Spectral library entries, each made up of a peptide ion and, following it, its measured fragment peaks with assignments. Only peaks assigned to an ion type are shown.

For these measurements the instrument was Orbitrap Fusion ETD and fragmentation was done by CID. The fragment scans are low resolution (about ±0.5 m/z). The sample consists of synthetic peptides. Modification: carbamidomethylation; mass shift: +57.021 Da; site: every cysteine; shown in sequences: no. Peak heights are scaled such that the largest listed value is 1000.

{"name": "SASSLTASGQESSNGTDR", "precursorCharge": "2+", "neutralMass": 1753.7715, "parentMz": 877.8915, "MZ": [448.2, 562.3, 600.3, 618.3, 649.3, 650.3, 687.4, 736.4, 755.5, 799.0, 847.3, 865.4, 869.0, 993.4, 1001.5, 1019.5, 1020.5, 1050.4, 1051.5, 1106.4, 1137.4, 1138.4, 1208.5, 1209.5, 1307.6, 1309.5, 1310.5], "h": [133, 178, 156, 106, 252, 87, 148, 445, 131, 242, 90, 297, 1000, 199, 112, 221, 92, 669, 156, 149, 932, 282, 469, 138, 91, 505, 167], "label": ["y4", "y5", "b7-H2O", "b7", "y6", "y6 M+1", "b8-H2O", "y7", "y15++", "y16++", "y8-H2O", "y8", "parent-H2O++", "y9", "b11-H2O", "b11", "b11 M+1", "y10", "y10 M+1", "b12", "y11", "y11 M+1", "y12", "y12 M+1", "b14", "y13", "y13 M+1"]}
Assignment confidence: 0.99